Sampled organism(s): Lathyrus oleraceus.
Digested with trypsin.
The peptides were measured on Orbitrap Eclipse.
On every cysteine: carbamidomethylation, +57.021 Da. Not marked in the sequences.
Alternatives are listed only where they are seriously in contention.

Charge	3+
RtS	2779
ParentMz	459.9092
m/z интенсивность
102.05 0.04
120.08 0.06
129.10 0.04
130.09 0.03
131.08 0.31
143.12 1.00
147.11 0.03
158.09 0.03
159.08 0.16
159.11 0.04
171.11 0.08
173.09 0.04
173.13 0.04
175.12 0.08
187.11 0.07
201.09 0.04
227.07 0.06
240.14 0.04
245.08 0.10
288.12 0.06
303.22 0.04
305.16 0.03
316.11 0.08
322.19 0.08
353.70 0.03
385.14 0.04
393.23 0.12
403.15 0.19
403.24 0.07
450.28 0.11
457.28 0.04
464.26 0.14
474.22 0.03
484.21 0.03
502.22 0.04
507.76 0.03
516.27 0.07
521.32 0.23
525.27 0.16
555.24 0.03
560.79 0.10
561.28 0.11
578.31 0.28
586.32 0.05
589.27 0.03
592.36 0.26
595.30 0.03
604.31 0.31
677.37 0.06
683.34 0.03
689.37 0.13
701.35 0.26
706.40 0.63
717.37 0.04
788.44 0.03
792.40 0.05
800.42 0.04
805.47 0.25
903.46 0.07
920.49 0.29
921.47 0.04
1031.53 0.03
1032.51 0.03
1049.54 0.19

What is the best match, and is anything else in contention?
GISAEDVNAAFRK
Certainty: 99%

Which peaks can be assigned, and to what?
102.05 -> imm(E) | 120.08 -> imm(F) | 129.10 -> y(1)-H2O | 130.09 -> y(1)-NH3 | 131.08 -> internal SA-CO | 143.12 -> a(2) | 147.11 -> y(1) | 159.08 -> internal SA | 171.11 -> b(2) | 173.09 -> internal AE-CO | 201.09 -> internal AE | 227.07 -> internal ED-H2O | 240.14 -> b(3)-H2O | 245.08 -> internal ED | 288.12 -> internal SAE | 303.22 -> y(2) | 316.11 -> internal AED | 353.70 -> y(6)++ | 403.15 -> internal SAED | 403.24 -> y(7)++ | 450.28 -> y(3) | 516.27 -> y(9)-H2O++ | 521.32 -> y(4) | 525.27 -> y(9)++ | 555.24 -> b(6)-H2O | 560.79 -> y(10)++ | 592.36 -> y(5) | 595.30 -> y(11)-H2O++ | 604.31 -> y(11)++ | 689.37 -> y(6)-NH3 | 706.40 -> y(6) | 788.44 -> y(7)-NH3 | 805.47 -> y(7) | 903.46 -> y(8)-NH3 | 920.49 -> y(8) | 1031.53 -> y(9)-H2O | 1032.51 -> y(9)-NH3 | 1049.54 -> y(9)